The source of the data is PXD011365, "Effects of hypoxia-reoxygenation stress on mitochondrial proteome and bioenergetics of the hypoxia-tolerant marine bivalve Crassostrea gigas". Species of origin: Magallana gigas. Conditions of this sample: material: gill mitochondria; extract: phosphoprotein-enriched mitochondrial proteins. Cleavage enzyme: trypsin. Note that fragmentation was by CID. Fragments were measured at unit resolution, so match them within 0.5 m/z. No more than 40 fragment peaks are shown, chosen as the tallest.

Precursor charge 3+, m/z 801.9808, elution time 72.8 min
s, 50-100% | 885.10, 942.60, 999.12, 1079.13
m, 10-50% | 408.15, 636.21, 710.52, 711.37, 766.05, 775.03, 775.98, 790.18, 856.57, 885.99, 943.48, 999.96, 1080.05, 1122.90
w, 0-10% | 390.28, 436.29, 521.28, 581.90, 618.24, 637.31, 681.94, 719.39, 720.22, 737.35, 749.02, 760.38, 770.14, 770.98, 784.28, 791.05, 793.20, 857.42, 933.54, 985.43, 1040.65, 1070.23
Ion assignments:
y3	436.29
b4	521.28
y9++	581.90
b5-H2O	618.24
b5	636.21
b5 isotope	637.31
y11++	681.94
y12++	710.52
y6-H2O	719.39
y6	737.35
y19+++	749.02
b13++ or y13-H2O++	766.05
y13++	775.03
y15++	885.10
y16-H2O++	933.54
y16++	942.60
b18-H2O++	1040.65
y18-H2O++	1070.23
y18++	1079.13
y19++	1122.90
Peptide: C[+57.0215]SC[+71.0371]VDGYEGSLC[+57.0215]QHSVDEC[+57.0215]K [70%]
Measured neutral mass: 2402.921 Da